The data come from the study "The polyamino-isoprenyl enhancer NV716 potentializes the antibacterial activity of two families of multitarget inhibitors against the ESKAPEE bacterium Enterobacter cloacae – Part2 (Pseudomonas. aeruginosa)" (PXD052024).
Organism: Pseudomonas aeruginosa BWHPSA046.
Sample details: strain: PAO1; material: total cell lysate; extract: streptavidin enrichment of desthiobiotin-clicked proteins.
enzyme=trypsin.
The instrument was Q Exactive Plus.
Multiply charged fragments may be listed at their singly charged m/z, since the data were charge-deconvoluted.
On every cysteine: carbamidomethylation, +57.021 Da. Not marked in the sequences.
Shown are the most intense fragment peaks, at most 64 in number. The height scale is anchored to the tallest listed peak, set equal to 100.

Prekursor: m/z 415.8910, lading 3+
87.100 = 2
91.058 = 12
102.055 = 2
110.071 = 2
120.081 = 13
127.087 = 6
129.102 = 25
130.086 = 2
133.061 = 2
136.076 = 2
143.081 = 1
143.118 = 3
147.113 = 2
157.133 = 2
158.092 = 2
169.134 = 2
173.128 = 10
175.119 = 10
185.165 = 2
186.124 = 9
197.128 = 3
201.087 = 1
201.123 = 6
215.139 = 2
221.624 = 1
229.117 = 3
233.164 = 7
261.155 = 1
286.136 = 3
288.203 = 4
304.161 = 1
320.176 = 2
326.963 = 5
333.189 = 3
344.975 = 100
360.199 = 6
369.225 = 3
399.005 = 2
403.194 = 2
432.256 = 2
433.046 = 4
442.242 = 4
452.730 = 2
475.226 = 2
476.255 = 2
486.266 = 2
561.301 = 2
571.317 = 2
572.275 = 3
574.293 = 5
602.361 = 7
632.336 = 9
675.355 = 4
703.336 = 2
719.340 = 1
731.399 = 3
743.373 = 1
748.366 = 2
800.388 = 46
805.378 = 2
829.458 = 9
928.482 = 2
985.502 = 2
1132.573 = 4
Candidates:
#1 LFGKPEVDGQR 99%
Modifications: none
Elemental formula: C55H88N16O17
Bonds covered: 9 of 10
Protein: Formate-dependent phosphoribosylglycinamide formyltransferase (purT, Q9HXP3)
Position in protein: 353-363
Neutral mass: 1244.651 Da
Annotation: E immonium (102.055), F immonium (120.081), y1-NH3 (158.092), y1 (175.119), a2 (233.164), int(FGK) (333.189), y3 (360.199), y4 (475.226), y5 (574.293), y6 (703.336), y7 (800.388), y8 (928.482), y9 (985.502), y10 (1132.573)